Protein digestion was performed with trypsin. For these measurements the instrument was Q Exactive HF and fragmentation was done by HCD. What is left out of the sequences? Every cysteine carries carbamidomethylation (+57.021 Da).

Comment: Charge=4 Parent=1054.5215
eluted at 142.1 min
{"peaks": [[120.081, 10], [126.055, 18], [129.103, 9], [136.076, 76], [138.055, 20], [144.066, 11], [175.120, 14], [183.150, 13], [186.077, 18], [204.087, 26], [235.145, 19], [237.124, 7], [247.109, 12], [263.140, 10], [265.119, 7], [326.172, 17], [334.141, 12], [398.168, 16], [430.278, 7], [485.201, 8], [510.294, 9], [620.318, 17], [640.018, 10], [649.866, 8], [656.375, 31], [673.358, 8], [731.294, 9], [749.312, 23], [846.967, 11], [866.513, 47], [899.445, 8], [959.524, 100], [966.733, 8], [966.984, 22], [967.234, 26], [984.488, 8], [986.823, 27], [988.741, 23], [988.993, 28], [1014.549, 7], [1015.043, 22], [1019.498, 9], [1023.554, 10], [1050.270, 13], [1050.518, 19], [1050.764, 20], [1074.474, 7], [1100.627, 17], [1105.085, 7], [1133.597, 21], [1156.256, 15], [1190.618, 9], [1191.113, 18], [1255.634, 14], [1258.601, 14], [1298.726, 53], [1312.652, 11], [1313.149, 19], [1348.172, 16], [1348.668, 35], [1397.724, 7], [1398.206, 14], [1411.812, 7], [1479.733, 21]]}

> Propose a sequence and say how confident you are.
YTSPDGQPIDLAYVADENGYQPQGSHLPTPHPIPEAIAR
Est. probability: 99%

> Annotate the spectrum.
959.524: y18 2+, 136.076: Y immonium, 1298.726: y12, 866.513: y8, 1348.668: y25 2+ 13C, 656.375: y6, 967.234: y36 4+ 13C2, 749.312: b7, 1015.043: y19-NH3 2+, 966.984: y36 4+ 13C, 1133.597: y21 2+, 1050.764: precursor-NH3 4+ 13C2, 1313.149: y24 2+ 13C, 235.145: internal-YV-CO, 1050.518: precursor-NH3 4+ 13C, 1191.113: y22 2+ 13C, 1100.627: y10, 326.172: internal-PID, 620.318: internal-PQGSHL, 1348.172: y25 2+, 398.168: internal-PDGQ, 1156.256: y32 3+, 175.120: y1, 1258.601: b12, 1050.270: precursor-NH3 4+, 334.141: b3-H2O, 247.109: b2-H2O, 846.967: y16 2+, 1312.652: y24 2+, 263.140: internal-YV, 640.018: y18 3+, 1023.554: y19 2+, 1190.618: y22 2+, 510.294: internal-PIDLA, 649.866: y12 2+, 966.733: y36 4+, 673.358: internal-PIDLAY, 237.124: a2, 1105.085: y20 2+, 1074.474: b10, 1411.812: y13, 265.119: b2, 1014.549: y19-H2O 2+, 430.278: y4